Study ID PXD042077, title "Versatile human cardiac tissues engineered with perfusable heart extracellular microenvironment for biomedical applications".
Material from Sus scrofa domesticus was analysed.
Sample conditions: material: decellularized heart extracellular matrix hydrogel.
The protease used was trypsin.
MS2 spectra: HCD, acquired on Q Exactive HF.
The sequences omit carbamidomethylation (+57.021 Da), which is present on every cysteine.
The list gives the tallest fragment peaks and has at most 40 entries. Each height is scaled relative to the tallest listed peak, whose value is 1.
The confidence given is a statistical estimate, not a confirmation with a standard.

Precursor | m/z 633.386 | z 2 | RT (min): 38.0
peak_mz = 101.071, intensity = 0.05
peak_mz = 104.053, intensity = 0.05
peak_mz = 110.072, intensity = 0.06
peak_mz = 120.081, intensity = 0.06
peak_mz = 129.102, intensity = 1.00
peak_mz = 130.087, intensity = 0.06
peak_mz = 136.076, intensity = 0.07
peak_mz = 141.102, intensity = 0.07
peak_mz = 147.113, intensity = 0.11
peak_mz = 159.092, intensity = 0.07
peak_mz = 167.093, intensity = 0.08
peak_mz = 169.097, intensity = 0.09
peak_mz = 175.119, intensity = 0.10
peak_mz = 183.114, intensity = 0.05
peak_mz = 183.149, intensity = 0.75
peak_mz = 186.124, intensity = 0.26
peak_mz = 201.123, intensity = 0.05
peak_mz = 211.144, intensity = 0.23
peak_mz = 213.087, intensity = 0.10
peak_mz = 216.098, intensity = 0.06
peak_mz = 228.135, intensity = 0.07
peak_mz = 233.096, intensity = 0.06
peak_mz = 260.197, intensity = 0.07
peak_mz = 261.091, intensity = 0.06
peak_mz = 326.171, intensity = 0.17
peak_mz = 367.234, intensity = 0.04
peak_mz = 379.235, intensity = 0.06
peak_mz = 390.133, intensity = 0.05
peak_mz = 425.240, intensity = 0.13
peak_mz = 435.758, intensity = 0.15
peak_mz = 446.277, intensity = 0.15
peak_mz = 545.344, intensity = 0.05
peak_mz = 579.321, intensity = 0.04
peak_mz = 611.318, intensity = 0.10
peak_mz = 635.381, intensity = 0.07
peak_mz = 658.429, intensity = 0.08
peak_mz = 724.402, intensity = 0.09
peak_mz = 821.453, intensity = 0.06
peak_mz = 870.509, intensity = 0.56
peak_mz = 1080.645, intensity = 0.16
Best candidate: GKPIPDIVWLK
Certainty: 99%
Calculated mass: 1264.7543 Da; Explained intensity: 61%; Backbone bonds with an ion: 7 of 10; Residues whose order the peaks leave open: G1-K2, P3-I4, P5-D6
Fragment ions:
y1-H2O	129.102
y1-NH3	130.087
y1	147.113
Imm-W	159.092
b2-NH3	169.097
b2	186.124
y2	260.197
int. IPD	326.171
b4-NH3	379.235
int. PDIV	425.240
y7 2+	435.758
y3	446.277
y4	545.344
int. PDIVW	611.318
int. PIPDIV	635.381
y5	658.429
int. PDIVWL	724.402
y7	870.509
y9	1080.645